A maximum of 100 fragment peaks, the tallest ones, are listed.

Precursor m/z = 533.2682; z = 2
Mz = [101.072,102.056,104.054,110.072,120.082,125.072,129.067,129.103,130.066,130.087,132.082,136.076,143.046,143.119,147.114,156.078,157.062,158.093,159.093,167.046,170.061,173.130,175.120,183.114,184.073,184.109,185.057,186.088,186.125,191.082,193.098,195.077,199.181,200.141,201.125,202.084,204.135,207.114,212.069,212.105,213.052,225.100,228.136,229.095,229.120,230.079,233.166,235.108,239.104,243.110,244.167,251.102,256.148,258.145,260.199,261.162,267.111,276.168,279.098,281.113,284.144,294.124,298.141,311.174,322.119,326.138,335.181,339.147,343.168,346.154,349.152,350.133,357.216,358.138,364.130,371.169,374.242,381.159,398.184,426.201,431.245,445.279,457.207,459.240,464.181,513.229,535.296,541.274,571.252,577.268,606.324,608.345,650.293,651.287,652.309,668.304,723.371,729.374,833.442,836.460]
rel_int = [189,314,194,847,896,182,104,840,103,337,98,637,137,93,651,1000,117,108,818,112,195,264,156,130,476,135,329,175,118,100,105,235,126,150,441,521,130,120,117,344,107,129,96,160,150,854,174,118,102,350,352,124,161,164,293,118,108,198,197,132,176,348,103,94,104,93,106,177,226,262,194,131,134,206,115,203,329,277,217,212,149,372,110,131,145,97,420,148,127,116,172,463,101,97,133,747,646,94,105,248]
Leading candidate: NDLDYANLK
Reliability: 99%
Next best: nothing close
Modified residues: none | Calculated mass: 1064.5138 Da | Precursor mass error: +7.5 ppm | Explained intensity: 28% | Bonds covered: 7 of 8 | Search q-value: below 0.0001 | Source protein: Aspartate transaminase (AAT1, A0A1D8PHC9) | Protein positions: 189-197 | Taxon: Candida albicans | Observed mass: 1064.522 Da
What each peak is:
b2: 230.079
y1-18: 129.103
y1: 147.114
y6: 723.371
imm Y: 136.076
a2: 202.084
y5: 608.345
y4: 445.279
y1-17: 130.087
y3: 374.242
y2: 260.199
y7: 836.460
internal-YAN: 349.152
internal-DYAN: 464.181
y3-17: 357.216
b2-18: 212.069
b2-17: 213.052
b3-17: 326.138

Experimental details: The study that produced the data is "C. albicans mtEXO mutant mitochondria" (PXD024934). Sample from Candida albicans. Protein digestion was performed with trypsin. The fragmentation method was HCD, and the measurements were made on LTQ Orbitrap Elite.